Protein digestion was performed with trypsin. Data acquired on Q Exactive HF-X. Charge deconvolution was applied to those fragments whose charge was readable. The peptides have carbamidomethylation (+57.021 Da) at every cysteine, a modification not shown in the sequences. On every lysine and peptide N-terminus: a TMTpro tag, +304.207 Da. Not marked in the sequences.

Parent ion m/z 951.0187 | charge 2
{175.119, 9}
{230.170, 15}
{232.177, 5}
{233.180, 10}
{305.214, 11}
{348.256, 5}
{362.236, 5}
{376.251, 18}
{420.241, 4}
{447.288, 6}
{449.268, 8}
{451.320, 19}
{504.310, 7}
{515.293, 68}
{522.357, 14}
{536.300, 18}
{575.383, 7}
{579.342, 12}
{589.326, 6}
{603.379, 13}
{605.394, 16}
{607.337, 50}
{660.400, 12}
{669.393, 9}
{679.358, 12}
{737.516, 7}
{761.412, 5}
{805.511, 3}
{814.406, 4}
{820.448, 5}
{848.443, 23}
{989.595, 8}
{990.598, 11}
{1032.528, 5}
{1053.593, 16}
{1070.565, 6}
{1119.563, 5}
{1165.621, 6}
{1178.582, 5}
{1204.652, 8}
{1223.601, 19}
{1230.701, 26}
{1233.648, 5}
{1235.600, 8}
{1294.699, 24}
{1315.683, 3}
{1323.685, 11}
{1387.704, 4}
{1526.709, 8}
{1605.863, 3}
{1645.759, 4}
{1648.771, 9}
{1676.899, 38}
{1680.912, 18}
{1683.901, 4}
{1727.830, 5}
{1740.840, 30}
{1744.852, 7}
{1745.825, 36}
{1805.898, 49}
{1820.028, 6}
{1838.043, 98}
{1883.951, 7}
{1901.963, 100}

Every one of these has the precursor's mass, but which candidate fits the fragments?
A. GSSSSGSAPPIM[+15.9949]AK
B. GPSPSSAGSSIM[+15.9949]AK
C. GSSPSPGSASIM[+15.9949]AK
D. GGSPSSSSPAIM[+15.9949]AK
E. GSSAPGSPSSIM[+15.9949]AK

Option E.

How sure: 0.99
Matched peaks: 305.214 = tag ion, 362.236 = b1, 449.268 = b2, 451.320 = y1, 522.357 = y2, 536.300 = b3, 579.342 = a4, 589.326 = b4-H2O, 605.394 = y3-CH4SO, 607.337 = b4, 669.393 = y3, 761.412 = b6, 805.511 = y5-CH4SO, 820.448 = a7, 848.443 = b7, 989.595 = y7-CH4SO, 1032.528 = b9, 1053.593 = y7, 1119.563 = b10, 1230.701 = y10-CH4SO, 1294.699 = y10, 1315.683 = b12-CH4SO